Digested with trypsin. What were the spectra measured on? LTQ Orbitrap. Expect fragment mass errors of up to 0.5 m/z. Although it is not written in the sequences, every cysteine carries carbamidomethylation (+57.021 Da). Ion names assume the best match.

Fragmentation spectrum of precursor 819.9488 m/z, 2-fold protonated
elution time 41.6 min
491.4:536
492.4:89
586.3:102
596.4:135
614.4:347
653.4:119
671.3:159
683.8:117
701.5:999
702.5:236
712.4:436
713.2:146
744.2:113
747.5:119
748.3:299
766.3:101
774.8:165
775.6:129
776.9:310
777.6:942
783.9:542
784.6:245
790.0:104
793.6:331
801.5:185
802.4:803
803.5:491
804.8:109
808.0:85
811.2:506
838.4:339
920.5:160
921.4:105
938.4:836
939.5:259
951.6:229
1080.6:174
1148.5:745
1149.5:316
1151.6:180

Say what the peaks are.
491.4	y(4)
701.5	y(6)
838.4	y(7)
951.6	y(8)
1080.6	y(9)
1151.6	y(10)
683.8	y(12)^2+
712.4	y(13)^2+
776.9	y(14)^2+
801.5	b(8)
938.4	b(9)
1148.5	b(11)
586.3	y(5)-18
671.3	b(7)-17
920.5	b(9)-18
811.2	p-18^2+
492.4	y(4) M+1
702.5	y(6) M+1
939.5	b(9) M+1
1149.5	b(11) M+1

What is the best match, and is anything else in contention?
* SQGSQAELHPLPQLK[Label:13C(6)] (confidence 0.99)

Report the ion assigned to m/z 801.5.
m/z 801.5 is identified as b(8), representing the first 8 residues (SQGSQAEL), charge 1+.

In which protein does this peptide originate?
Serine/threonine-protein phosphatase 2A 56 kDa regulatory subunit alpha isoform (Ppp2r5a, Q6PD03), residues 46 to 60.

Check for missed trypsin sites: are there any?
There are none.

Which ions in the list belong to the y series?
y4, y6, y7, y8, y9, y10, y12, y13 and y14.